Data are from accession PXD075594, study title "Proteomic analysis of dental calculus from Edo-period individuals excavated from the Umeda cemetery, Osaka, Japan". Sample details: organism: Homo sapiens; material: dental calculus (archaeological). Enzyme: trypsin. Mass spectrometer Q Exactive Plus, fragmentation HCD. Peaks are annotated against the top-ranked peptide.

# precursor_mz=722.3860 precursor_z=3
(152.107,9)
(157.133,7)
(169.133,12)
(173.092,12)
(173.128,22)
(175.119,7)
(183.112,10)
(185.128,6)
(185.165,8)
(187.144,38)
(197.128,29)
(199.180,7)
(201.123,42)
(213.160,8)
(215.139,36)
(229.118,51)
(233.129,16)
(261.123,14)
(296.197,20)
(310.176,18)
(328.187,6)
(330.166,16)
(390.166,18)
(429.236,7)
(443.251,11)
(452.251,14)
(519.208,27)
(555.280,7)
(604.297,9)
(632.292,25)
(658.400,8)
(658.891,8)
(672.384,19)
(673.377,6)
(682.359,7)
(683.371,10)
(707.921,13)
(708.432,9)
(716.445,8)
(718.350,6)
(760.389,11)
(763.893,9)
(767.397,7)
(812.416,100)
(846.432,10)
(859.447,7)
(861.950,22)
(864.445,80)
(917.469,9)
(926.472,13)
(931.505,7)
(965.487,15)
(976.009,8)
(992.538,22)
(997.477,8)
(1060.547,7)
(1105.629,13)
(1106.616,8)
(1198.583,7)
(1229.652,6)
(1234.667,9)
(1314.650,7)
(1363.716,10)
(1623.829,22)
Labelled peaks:
- int TV-CO, 173.128
- int TV-H2O, 183.112
- a(2), 187.144
- b(2)-H2O, 197.128
- int TV, 201.123
- b(2), 215.139
- int VE, 229.118
- int PY-CO, 233.129
- int PY, 261.123
- b(3)-H2O, 296.197
- y(2), 310.176
- int VEV, 328.187
- int TVE, 330.166
- int PYE, 390.166
- int TVEV, 429.236
- b(4), 443.251
- y(4), 452.251
- int PYEE, 519.208
- int PSLDAA, 555.280
- int PYEEL, 632.292
- y(12)++, 682.359
- int PYEELK, 760.389
- y(13)++, 763.893
- y(7), 767.397
- y(14)++, 812.416
- y(8)-H2O, 846.432
- y(15)++, 861.950
- y(8), 864.445
- y(16)-H2O++, 917.469
- y(16)++, 926.472
- y(17)++, 976.009
- y(9), 992.538
- y(10), 1105.629
- y(11), 1234.667
- y(12), 1363.716
- y(14), 1623.829
Call: LTVEVPYEELKPSLDAAYK
ID confidence: 99%
PTMs: none
Molecular formula: C100H157N21O32
Precursor error: +2.7 ppm
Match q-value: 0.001
Neutral mass: 2164.136 Da